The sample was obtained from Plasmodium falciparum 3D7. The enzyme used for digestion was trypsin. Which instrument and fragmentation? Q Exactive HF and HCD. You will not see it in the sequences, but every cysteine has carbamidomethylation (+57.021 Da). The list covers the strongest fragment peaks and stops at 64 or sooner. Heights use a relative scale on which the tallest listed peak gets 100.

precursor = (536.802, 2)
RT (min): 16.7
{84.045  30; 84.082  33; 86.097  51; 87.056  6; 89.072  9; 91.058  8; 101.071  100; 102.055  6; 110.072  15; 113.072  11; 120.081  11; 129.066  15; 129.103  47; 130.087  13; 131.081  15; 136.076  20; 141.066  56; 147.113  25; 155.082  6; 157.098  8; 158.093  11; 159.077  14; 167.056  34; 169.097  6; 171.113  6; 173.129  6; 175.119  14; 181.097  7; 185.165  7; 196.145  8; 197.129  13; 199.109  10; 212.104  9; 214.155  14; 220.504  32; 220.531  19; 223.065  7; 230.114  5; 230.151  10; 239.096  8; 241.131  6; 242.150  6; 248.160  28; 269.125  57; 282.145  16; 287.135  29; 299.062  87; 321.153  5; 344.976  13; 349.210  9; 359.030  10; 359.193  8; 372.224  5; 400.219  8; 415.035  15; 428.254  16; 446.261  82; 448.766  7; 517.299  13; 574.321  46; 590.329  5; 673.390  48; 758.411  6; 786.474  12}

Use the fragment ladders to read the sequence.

Charge 2+ and m/z 536.802 put the neutral mass of the precursor at 1071.589 Da.

Here is the y series, read from the C-terminus and starting from water plus a proton (19.018):
y1 147.113: +128.095 = K
y2 248.160: +101.047 = T
y3 349.210: +101.050 = T
y4 446.261: +97.051 = P
y5 517.299: +71.038 = A
y6 574.321: +57.022 = G
y7 673.390: +99.069 = V
y8 786.474: +113.084 = L/I
The whole peptide (MH+) lies 286.12 above the last y ion, matching a stretch that the mass alone does not identify

b series, N-terminal residue first, counted from a proton (1.007):
b2 159.077: +158.070 = tentatively A + S, or G + T, order unknown
b3 287.135: +128.058 = Q
b4 400.219: +113.084 = L/I

Combined: (158.070 Da)QLVGAPTTK. These steps give only the mass of each gap. L = Leu or Ile.

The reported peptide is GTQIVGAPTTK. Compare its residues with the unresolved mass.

GT accounts for the 158.070 gap (calc. 158.069).
The peptide's calculated mass is 1071.592 Da.

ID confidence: almost certain, 99%
Fragment annotation:
ion	m/z
y1	147.11
y2	248.16
y3	349.21
y4	446.26
y5	517.30
y6	574.32
y7	673.39
y8	786.47
b2	159.08
b3	287.14
b4	400.22
y1-18	129.10
y1-17	130.09
y2-18	230.15
y4-18	428.25
y9-18^2	448.77
b2-18	141.07
b3-18	269.13
a2	131.08
a4	372.22
internal GA	129.07
internal VG	157.10
internal AP	169.10
internal PT-28	171.11
internal PT-18	181.10
internal PT	199.11
internal TQ-18	212.10
internal QI-28	214.16
internal TQ	230.11
internal QI	242.15
immonium Q-17	84.05
immonium K-17	84.08
immonium L/I	86.10
immonium Q	101.07